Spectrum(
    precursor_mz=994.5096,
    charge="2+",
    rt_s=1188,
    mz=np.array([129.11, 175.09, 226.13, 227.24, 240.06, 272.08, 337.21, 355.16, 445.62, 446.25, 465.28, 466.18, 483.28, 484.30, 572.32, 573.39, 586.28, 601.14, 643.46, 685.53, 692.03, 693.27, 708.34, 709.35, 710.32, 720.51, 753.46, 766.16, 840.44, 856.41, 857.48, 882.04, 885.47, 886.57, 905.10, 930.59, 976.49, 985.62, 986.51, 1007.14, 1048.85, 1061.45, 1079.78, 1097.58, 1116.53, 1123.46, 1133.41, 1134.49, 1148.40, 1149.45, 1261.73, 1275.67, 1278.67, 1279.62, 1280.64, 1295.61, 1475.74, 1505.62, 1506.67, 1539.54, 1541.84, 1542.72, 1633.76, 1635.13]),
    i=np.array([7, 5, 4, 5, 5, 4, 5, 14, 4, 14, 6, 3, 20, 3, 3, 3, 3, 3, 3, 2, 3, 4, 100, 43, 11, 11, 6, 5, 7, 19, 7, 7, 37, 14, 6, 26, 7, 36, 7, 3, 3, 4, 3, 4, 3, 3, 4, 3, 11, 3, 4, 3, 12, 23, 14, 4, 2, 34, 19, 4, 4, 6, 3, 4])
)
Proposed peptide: KPEKPLFSSTSPQDSSPR
Est. probability: 0.99
Alternative assignments: n/a
Elemental formula: C86H138N24O30
Share of listed intensity explained: 44%
Residues the ladder does not order: P5-L6, S9-D14
Annotation: y1 = 175.09, y2 = 272.08, y4 = 446.25, y10 = 1061.45, y11 = 1148.40, y12 = 1295.61, y14 = 1505.62, y14++ = 753.46, y15 = 1633.76, y16++ = 882.04, y17++ = 930.59, b2 = 226.13, b3 = 355.16, b4 = 483.28, b6 = 693.27, b7 = 840.44, b14 = 1542.72, y8-NH3 = 856.41, y12-NH3 = 1278.67, b3-H2O = 337.21, b4-H2O = 465.28, b10-H2O = 1097.58, parent-H2O++ = 985.62, b4 isotope = 484.30, y8-NH3 isotope = 857.48, y11 isotope = 1149.45, y14 isotope = 1506.67

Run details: Digest: trypsin. The instrument in this experiment was Orbitrap Fusion; ions were fragmented by HCD. Fragment m/z values are accurate only to about 0.5.